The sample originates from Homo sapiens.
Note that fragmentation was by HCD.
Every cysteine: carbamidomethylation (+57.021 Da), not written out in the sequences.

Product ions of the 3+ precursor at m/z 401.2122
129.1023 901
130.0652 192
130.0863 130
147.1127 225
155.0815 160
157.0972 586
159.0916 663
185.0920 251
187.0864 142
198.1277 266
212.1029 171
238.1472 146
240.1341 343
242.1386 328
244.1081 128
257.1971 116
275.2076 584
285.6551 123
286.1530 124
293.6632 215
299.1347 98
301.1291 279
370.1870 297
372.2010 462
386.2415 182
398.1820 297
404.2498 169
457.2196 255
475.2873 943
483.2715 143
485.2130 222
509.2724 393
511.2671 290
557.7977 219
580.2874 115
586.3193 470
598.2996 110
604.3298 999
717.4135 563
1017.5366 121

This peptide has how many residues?
The peptide is 11 residues long.

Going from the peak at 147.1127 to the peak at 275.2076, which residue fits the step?
The gap amounts to 128.0949; the matching residue is lysine (K) at residue mass 128.0950.

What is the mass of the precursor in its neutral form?
1200.615 Da, i.e. (m/z − 1.00728) × 3.

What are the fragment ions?
147.1127  y1
275.2076  y2
404.2498  y3
475.2873  y4
238.1472  y4²⁺
604.3298  y5
717.4135  y6
1017.5366  y9
509.2724  y9²⁺
557.7977  y10²⁺
372.2010  y10³⁺
185.0920  b2
299.1347  b4
485.2130  b5
598.2996  b6
129.1023  y1-H2O
130.0863  y1-NH3
257.1971  y2-H2O
386.2415  y3-H2O
586.3193  y5-H2O
293.6632  y5-H2O²⁺
580.2874  b6-H2O
157.0972  a2
457.2196  a5
155.0815  PG internal
212.1029  PGG internal
244.1081  GW internal
301.1291  GGW internal
398.1820  PGGW internal
511.2671  PGGWL internal
159.0916  imm(W)

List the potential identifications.
SPGGWLEAEKK (0.99)